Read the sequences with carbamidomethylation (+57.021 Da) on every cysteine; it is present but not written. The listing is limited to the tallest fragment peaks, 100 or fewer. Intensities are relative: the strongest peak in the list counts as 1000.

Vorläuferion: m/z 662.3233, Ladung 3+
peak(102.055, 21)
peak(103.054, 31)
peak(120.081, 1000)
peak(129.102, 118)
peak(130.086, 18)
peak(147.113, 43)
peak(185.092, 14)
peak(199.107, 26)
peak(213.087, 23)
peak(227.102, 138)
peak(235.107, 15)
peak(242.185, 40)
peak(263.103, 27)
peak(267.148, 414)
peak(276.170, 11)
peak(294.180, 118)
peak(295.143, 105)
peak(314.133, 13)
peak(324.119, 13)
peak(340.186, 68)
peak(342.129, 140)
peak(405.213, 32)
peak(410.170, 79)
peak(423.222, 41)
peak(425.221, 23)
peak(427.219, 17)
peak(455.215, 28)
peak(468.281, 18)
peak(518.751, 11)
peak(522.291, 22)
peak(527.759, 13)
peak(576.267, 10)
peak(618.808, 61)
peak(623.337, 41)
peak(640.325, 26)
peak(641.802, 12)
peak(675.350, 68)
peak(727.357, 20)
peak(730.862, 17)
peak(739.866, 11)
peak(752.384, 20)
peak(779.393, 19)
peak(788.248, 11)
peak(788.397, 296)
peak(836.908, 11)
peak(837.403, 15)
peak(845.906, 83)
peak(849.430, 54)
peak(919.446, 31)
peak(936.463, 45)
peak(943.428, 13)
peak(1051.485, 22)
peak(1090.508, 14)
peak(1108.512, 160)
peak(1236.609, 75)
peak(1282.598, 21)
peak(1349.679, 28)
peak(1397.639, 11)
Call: FFDPEIKGDSPETVEFK, firm
Calculated monoisotopic mass: 1983.9466 Da; Intensity explained: 96%; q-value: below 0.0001; Taxon: Marchantia polymorpha; Precursor neutral mass: 1983.948 Da; Order not fixed by the main ion series: none
Annotated peaks: 102.055: imm E, 120.081: imm F, 129.102: y1-H2O, 130.086: y1-NH3, 147.113: y1, 185.092: SP internal, 199.107: PE-CO internal, 213.087: DP internal, 227.102: PE internal, 235.107: FD-CO internal, 242.185: IK internal, 263.103: FD internal, 267.148: a2, 276.170: y2-H2O, 294.180: y2, 295.143: b2, 314.133: SPE internal, 324.119: DPE-H2O internal, 340.186: PEI internal, 342.129: DPE internal, 405.213: y3-H2O, 410.170: b3, 423.222: y3, 425.221: y7++, 427.219: PETV internal, 455.215: DPEI internal, 468.281: PEIK internal, 522.291: y4, 618.808: y11++, 623.337: y5, 640.325: PEIKGD internal, 675.350: y12++, 730.862: y13-H2O++, 739.866: y13++, 752.384: y6, 779.393: y14-H2O++, 788.397: y14++, 836.908: y15-H2O++, 837.403: y15-H2O++ M+1, 845.906: y15++, 849.430: y7, 919.446: y16++, 936.463: y8, 1051.485: y9, 1090.508: y10-H2O, 1108.512: y10, 1236.609: y11, 1349.679: y12

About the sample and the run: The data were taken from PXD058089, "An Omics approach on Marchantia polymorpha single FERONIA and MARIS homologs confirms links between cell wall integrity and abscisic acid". This sample is of Marchantia polymorpha origin. The sample: run type: fraction series; material: thallus with rhizoids; pooled conditions: Tak-1, Tak-2, Mpfer-1, Mpmri-1; extract: strong cation exchange fractionation; fraction: SCX fraction 8. Digest: trypsin. For these measurements the instrument was Q Exactive Plus and fragmentation was done by HCD.